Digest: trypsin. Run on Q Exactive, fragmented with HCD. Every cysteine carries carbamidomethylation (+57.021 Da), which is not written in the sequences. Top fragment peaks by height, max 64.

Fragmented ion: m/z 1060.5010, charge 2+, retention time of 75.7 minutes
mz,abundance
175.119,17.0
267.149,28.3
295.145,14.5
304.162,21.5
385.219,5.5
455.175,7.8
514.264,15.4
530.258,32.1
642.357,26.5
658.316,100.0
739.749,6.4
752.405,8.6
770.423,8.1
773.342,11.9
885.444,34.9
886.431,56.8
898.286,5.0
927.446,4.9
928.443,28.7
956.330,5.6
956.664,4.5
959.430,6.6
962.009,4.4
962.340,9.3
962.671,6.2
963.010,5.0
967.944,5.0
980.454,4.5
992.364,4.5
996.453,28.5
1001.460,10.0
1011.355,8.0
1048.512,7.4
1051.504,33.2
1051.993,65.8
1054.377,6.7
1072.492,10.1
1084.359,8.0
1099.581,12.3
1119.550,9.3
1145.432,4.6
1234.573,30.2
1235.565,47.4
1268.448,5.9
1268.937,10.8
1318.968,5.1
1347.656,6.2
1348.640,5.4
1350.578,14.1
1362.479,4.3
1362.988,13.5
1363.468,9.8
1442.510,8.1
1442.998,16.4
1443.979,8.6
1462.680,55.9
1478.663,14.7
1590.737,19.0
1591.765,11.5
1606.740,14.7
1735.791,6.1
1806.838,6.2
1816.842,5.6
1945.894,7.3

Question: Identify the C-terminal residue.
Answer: R (arginine).

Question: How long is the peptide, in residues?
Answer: It contains 19 residues.

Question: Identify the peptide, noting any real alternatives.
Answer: KGQAEKQDYADIDGAPEER
Assignment confidence: confident

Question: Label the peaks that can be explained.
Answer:
ion	m/z
y1	175.119
y2	304.162
y4	530.258
y6	658.316
y7	773.342
y8	886.431
y9	1001.460
y10	1072.492
y11	1235.565
y12	1350.578
y13	1478.663
y14	1606.740
y15	1735.791
y16	1806.838
y17²⁺	967.944
y18²⁺	996.453
b4	385.219
b5	514.264
b6	642.357
b7	770.423
b8	885.444
b9	1048.512
b10	1119.550
b11	1234.573
b12	1347.656
b13	1462.680
b15	1590.737
b17	1816.842
b18	1945.894
y17-NH3²⁺	959.430
b7-H2O	752.405
p-H2O²⁺	1051.504
p-NH3²⁺	1051.993

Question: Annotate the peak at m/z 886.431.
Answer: At m/z 886.431 the ion is y8, which denotes the last 8 residues (IDGAPEER), charge 1+.

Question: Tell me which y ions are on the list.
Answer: y1, y2, y4, y6, y7, y8, y9, y10, y11, y12, y13, y14, y15, y16, y17 and y18.

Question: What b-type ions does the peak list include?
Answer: b4, b5, b6, b7, b8, b9, b10, b11, b12, b13, b15, b17 and b18.

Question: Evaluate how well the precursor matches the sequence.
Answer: With a calculated m/z of 1060.4982, the error comes to +2.7 ppm.